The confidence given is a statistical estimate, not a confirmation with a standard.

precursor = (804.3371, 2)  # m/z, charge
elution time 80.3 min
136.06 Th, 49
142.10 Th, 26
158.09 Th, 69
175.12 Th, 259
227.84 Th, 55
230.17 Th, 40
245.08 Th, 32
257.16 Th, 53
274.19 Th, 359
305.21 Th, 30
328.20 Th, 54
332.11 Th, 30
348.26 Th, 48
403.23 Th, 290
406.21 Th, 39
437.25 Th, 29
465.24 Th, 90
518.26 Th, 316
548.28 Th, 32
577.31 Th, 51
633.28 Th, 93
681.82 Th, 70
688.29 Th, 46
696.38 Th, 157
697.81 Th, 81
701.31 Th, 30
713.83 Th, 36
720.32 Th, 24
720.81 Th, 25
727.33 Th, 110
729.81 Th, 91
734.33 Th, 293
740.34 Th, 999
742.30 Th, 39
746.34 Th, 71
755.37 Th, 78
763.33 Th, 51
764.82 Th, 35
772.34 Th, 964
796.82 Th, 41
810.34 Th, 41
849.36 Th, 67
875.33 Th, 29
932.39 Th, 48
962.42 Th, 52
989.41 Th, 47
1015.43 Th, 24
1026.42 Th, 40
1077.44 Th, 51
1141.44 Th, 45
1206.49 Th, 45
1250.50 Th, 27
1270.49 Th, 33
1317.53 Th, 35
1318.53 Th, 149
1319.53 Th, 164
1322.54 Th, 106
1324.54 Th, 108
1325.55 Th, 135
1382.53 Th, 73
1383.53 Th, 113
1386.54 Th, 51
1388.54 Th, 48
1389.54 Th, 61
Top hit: [+304.2071]-C[+57.0215]M[+15.9949]M[+15.9949]DTDDEVR
Confidence: 0.99
PTMs: a TMTpro tag on the N-terminus, carbamidomethylation on C1, oxidation on M2 and oxidation on M3
Mass error: -0.1 ppm
Explained intensity: 46%
Cleavages seen: 8 of 9
Protein: Coatomer subunit gamma-2 (COPG2, Q9UBF2)
Protein positions: 516-525
Precursor neutral mass: 1606.660 Da
Marked peaks:
772.34 p-CH4SO++
274.19 y2
518.26 y4
734.33 y6
403.23 y3
175.12 y1
633.28 y5
465.24 b1
158.09 y1-NH3
849.36 y7
257.16 y2-NH3
932.39 y8-CH4SO
1141.44 b7-CH4SO
810.34 b4-CH4SO
1026.42 b6-CH4SO
1270.49 b8-CH4SO
548.28 b2-CH4SO
305.21 whole tag
332.11 int. DTD
437.25 a1

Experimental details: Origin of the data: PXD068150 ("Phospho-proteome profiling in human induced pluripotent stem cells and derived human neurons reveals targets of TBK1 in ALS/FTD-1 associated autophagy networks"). Organism: Homo sapiens. Experimental condition: method: TMTpro 18-plex, Orbitrap HCD MS2. enzyme=trypsin. Peptides were fragmented with HCD.